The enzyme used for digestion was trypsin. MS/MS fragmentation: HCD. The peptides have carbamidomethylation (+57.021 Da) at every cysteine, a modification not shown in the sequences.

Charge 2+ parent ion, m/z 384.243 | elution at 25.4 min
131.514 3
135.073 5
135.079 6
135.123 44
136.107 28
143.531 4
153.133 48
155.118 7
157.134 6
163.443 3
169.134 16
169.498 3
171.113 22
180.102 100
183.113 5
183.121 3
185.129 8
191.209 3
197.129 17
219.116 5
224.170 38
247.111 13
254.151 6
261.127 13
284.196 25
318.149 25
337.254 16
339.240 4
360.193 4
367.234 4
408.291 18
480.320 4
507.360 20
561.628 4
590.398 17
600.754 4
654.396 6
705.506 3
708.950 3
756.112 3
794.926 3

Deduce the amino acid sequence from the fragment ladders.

Converting the precursor at m/z 384.243 (2+) to neutral mass gives 766.471 Da.

y ions: C-terminus first, starting mass water plus a proton (19.018):
y1 153.133: +134.115 = K(+6.02)
y2 224.170: +71.037 = A
y3 337.254: +113.084 = L/I
y4 408.291: +71.037 = A
y5 507.360: +99.069 = V
y6 654.396: +147.036 = M(+15.99)
Remainder from the last y ion to MH+: 113.08 = L/I

From the N-terminus, the b series, with one proton (1.007) as its origin:
b2 261.127: +260.120 = a mass that would fit L/I + M(+15.99), or P + Y
b3 360.193: +99.066 = V

The match is LM[Oxidation]VALAK[Label:13C(6)] (calculated mass 766.472 Da). The mass differences alone cannot distinguish L from I.

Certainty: 99%
Peak assignments: 135.12 -> y1-18 | 136.11 -> y1-17 | 153.13 -> y1 | 197.13 -> b2-64 | 224.17 -> y2 | 261.13 -> b2 | 284.20 -> internal-VAL | 318.15 -> internal-M[Oxidation]VA | 337.25 -> y3 | 360.19 -> b3 | 367.23 -> b4-64 | 408.29 -> y4 | 480.32 -> b5-64 | 507.36 -> y5 | 590.40 -> y6-64 | 654.40 -> y6